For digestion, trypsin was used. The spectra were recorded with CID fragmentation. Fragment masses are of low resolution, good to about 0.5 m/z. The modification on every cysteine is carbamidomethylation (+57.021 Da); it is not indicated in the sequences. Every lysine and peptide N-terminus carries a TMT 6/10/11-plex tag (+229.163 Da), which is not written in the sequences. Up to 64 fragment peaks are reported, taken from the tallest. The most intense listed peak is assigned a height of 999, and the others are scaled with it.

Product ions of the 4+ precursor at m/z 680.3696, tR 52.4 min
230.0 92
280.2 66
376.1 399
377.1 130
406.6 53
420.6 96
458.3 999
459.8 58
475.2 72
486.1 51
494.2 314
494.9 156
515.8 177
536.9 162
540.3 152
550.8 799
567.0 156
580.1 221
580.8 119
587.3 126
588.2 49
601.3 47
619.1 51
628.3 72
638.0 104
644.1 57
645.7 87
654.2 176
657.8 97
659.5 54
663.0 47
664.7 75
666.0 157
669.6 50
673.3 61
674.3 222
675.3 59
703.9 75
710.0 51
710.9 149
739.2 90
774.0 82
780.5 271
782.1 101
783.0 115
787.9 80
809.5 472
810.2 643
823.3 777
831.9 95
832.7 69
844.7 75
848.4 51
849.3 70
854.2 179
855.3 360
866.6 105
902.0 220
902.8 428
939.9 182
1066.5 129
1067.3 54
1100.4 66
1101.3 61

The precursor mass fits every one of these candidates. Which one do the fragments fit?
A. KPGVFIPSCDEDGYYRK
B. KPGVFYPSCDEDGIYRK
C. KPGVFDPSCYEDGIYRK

KPGVFIPSCDEDGYYRK, listed as A. Count the b and y ions that match: 21 for A, 10 for B and 11 for C.

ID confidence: confident
Interpreted peaks: 458.3 = y_5^2, 550.8 = b_6^2, 810.2 = y_11^2, 902.8 = b_12^2, 376.1 = y_1, 494.2 = b_5^2, 780.5 = b_10^2, 939.9 = y_13^2, 515.8 = y_6^2, 540.3 = y_11^3, 377.1 = y_1+i, 1066.5 = y_16^2, 587.3 = b_1, 866.6 = y_12^2, 638.0 = y_8^2, 782.1 = b_16^3, 588.2 = b_1+i